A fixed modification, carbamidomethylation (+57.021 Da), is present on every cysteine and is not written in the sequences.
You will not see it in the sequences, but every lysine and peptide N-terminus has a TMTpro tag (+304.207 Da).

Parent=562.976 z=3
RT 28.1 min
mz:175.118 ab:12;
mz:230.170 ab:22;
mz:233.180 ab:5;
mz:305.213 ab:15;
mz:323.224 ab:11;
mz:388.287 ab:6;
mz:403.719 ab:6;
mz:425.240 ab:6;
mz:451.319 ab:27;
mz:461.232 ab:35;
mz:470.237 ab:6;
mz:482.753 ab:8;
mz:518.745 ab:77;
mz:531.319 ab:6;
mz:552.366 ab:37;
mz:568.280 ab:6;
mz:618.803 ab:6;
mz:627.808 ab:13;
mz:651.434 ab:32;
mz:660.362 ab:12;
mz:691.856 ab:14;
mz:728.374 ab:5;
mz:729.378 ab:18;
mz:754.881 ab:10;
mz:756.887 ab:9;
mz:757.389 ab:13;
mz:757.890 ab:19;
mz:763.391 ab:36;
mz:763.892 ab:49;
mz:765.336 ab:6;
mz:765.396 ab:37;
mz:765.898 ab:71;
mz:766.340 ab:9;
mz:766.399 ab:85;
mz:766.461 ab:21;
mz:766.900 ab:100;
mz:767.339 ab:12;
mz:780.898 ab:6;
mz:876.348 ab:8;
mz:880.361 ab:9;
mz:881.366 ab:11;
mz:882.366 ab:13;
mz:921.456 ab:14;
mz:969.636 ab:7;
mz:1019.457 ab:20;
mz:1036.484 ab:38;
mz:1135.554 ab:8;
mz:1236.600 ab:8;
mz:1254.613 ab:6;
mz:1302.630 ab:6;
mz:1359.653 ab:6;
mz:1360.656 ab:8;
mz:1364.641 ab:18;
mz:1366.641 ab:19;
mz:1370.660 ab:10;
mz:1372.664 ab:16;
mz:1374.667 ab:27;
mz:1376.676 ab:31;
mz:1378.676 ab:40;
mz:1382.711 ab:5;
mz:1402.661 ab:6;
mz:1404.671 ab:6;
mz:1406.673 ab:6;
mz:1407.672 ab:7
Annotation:
* 451.319 = y1+
* 552.366 = y2+
* 651.434 = y3+
* 766.461 = y4+
* 403.719 = b4++
* 921.456 = b5+
* 461.232 = b5++
* 1036.484 = b6+
* 518.745 = b6++
* 1135.554 = b7+
* 568.280 = b7++
* 1236.600 = b8+
* 618.803 = b8++
* 531.319 = b2-NH3+
* 660.362 = b3-NH3+
* 1019.457 = b6-NH3+
* 305.213 = whole tag
Proposed peptide: SREEDDVTK (prob. 99%)
Chemical formula: C58[13C]14H121N15[15N]4O26; Calculated monoisotopic mass: 1685.9081 Da; Protein: Wolframin (WFS1, O76024); Protein's organism: Homo sapiens; Stretches of unproven order: S1-E4

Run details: This one is from Homo sapiens. Peptides were generated by digestion with trypsin. How were the spectra acquired? On Orbitrap Exploris 480, using HCD.